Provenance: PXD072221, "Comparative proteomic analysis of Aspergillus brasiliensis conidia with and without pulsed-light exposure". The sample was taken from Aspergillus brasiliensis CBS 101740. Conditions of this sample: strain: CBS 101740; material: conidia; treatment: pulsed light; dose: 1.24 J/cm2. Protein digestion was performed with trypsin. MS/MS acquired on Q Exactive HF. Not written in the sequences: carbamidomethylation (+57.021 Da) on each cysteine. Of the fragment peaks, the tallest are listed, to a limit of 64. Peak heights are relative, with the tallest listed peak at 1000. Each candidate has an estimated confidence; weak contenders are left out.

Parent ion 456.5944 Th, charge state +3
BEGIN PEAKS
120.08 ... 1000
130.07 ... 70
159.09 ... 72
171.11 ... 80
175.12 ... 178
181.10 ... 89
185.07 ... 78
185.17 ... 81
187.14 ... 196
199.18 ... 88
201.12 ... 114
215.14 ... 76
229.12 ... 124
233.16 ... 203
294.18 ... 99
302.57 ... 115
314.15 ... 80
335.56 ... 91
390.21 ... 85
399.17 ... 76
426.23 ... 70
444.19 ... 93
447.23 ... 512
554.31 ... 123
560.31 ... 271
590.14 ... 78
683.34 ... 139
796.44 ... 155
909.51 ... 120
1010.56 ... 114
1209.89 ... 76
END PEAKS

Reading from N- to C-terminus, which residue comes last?
It is arginine (R).

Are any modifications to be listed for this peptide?
None to report.

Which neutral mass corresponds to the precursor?
The neutral mass is 1366.761 Da, from (m/z − 1.00728) × 3.

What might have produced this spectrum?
{"FLPTLLELHER": 0.99}

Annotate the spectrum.
m/z 175.12: y1+
m/z 554.31: y4+
m/z 683.34: y5+
m/z 796.44: y6+
m/z 909.51: y7+
m/z 1010.56: y8+
m/z 390.21: y6-NH3++
m/z 233.16: a2+
m/z 187.14: TL-CO internal
m/z 215.14: TL internal
m/z 120.08: imm. F

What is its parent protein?
dihydroorotase (ASPBRDRAFT_52586, A0A1L9URY3), residues 156 to 166.

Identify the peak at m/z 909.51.
m/z 909.51 = y7+; the last 7 residues (LLELHER), charge 1+.